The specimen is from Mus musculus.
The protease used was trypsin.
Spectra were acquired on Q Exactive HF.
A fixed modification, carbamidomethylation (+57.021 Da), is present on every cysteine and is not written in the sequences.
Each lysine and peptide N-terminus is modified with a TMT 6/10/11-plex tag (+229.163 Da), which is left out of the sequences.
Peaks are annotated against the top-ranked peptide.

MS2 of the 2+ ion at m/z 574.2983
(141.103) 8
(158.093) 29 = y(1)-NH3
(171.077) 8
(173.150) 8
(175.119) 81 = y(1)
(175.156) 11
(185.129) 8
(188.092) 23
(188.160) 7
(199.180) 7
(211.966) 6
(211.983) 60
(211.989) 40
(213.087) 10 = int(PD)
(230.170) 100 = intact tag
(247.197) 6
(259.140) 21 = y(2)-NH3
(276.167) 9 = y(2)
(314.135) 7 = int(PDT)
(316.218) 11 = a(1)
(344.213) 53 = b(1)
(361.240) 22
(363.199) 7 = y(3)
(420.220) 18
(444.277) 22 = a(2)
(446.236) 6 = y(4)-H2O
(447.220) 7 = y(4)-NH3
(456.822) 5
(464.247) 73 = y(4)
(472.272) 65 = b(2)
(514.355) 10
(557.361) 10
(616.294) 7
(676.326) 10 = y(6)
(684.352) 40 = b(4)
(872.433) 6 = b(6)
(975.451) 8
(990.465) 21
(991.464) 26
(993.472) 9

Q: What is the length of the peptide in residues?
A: Length: 8 residues.

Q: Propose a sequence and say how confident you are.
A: NQPDTSTR
Estimated confidence: 0.99